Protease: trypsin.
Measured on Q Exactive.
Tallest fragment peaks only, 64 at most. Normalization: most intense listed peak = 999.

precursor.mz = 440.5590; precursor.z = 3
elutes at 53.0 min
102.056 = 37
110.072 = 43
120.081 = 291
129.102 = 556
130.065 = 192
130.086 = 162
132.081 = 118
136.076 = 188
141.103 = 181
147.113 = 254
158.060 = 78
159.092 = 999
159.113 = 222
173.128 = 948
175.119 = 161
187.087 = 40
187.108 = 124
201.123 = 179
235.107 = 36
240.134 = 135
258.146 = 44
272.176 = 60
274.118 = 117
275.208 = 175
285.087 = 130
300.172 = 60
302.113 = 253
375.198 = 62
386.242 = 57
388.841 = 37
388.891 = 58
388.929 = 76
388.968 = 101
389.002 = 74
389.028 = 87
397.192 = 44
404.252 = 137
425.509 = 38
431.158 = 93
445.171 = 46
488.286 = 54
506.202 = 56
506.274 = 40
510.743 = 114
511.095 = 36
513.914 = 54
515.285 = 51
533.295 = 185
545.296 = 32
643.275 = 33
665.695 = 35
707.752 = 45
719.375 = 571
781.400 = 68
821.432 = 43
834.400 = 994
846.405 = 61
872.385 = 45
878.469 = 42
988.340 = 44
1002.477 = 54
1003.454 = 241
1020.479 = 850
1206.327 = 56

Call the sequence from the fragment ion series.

Given a precursor m/z of 440.5590 and a charge of 3+, the neutral mass equals 1318.655 Da.

The y series goes from the C-terminus, and its starting value is water plus a proton (19.018):
y1 147.113: +128.095 = K
y2 275.208: +128.095 = K
y3 404.252: +129.044 = E
y4 533.295: +129.043 = E
y5 719.375: +186.080 = W
y6 834.400: +115.025 = D
y7 1020.479: +186.079 = W
The whole peptide (MH+) lies 299.18 above the last y ion, matching residues not identified by this step

These singly charged ions give only part of the sequence: <299.18>WDWEEKK.

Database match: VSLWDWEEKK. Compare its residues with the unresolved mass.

The gap of 299.18 is VSL, calculated 299.185.
Whole peptide: calculated 1318.656 Da, measured 1318.655.

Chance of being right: 99%
Peak labels: imm(E) 102.056; y1-H2O 129.102; y1-NH3 130.086; y1 147.113; imm(W) 159.092; a2 159.113; int. SL-CO 173.128; b2 187.108; int. SL 201.123; y4-H2O(2+) 258.146; int. LW-CO 272.176; int. WD-CO 274.118; y2 275.208; int. LW 300.172; int. WD 302.113; y3-H2O 386.242; y3 404.252; int. DWE 431.158; int. WEE 445.171; y7(2+) 510.743; y4-H2O 515.285; y4 533.295; y5 719.375; y6 834.400; y7-H2O 1002.477; y7-NH3 1003.454; y7 1020.479